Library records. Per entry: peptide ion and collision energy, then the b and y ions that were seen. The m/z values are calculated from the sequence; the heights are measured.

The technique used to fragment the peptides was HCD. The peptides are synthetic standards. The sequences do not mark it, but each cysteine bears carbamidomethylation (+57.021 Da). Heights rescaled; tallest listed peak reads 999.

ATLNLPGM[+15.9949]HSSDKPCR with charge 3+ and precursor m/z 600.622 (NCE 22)
173.092: 69 "b2", 286.176: 10 "b3", 400.219: 77 "b4",
513.303: 157 "b5", 560.297: 11 "y4", 595.756: 29 "y10++",
644.282: 999 "y11++", 700.824: 166 "y12++", 757.846: 372 "y13++",
814.388: 187 "y14++"

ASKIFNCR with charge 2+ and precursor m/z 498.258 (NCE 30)
159.076: 37 "b2", 175.119: 58 "y1", 287.171: 120 "b3",
335.150: 32 "y2", 355.176: 4 "y5++", 400.255: 198 "b4",
419.224: 281 "y6++", 449.193: 162 "y3", 462.740: 147 "y7++",
547.324: 20 "b5", 596.261: 999 "y4", 661.367: 3 "b6",
709.345: 770 "y5", 837.440: 76 "y6", 924.472: 16 "y7"

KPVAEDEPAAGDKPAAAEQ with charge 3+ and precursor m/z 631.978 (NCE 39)
147.076: 999 "y1", 226.155: 123 "b2", 276.119: 49 "y2",
325.223: 184 "b3", 347.156: 16 "y3", 385.190: 16 "b7++",
396.261: 142 "b4", 433.716: 54 "b8++", 469.235: 73 "b9++",
525.303: 139 "b5", 586.283: 139 "y6", 640.330: 276 "b6",
703.352: 15 "b14++", 714.378: 22 "y7", 769.373: 729 "b7",
829.405: 14 "y8", 866.425: 20 "b8", 886.427: 70 "y9",
937.463: 121 "b9", 957.464: 51 "y10", 1008.500: 63 "b10",
1028.501: 19 "y11", 1065.521: 40 "b11", 1180.548: 107 "b12"

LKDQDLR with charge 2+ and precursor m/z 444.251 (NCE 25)
175.119: 136 "y1", 242.186: 63 "b2", 288.203: 472 "y2",
387.709: 413 "y6++", 531.289: 63 "y4", 600.299: 232 "b5",
646.315: 999 "y5"

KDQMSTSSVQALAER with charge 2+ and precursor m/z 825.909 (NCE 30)
175.119: 573 "y1", 244.129: 257 "b2", 304.162: 71 "y2",
372.188: 219 "b3", 375.199: 292 "y3", 488.283: 171 "y4",
503.228: 176 "b4", 559.320: 223 "y5", 590.260: 122 "b5",
687.378: 377 "y6", 691.308: 73 "b6", 786.447: 302 "y7",
873.479: 325 "y8", 960.511: 720 "y9", 964.440: 87 "b9",
1061.559: 599 "y10", 1148.591: 999 "y11", 1279.631: 316 "y12",
1407.690: 189 "y13", 1522.717: 158 "y14"